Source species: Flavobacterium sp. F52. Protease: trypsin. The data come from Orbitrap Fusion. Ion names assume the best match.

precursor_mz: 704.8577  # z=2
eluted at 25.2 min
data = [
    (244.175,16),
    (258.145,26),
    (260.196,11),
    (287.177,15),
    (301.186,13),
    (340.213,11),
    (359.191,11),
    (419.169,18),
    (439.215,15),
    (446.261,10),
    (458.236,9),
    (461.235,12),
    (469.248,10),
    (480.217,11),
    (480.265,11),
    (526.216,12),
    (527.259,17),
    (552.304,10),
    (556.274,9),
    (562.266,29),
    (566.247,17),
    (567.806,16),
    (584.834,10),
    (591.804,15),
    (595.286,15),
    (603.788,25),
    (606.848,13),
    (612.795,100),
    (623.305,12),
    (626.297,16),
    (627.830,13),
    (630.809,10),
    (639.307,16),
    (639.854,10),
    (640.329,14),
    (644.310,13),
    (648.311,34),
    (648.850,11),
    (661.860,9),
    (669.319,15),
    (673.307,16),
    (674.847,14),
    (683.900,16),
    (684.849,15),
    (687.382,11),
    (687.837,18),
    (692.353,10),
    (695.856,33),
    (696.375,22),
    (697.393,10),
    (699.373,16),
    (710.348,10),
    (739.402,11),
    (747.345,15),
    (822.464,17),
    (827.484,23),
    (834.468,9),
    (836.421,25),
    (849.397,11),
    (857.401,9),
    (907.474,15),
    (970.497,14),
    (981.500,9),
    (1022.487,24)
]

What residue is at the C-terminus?
The residue is lysine (K).

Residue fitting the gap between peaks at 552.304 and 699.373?
A difference of 147.069 is observed; it matches phenylalanine (F), residue mass 147.068.

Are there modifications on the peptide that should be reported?
No.

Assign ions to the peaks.
439.215: y3+ +YEK
552.304: y4+ +L
699.373: y5+ +F
836.421: y6+ +H
907.474: y7+ +A
1022.487: y8+ +D
562.266: y9++ +T
612.795: y10++ +T
648.311: y11++ +A
710.348: b7+
857.401: b8+ +F
970.497: b9+ +L
258.145: y2-H2O+
603.788: y10-H2O++
639.307: y11-H2O++
695.856: precursor-H2O++

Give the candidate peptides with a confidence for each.
#1 LATTDAHFLYEK (prob. 0.99)

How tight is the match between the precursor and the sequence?
The theoretical value, m/z 704.8590, yields a relative error of -1.8 ppm.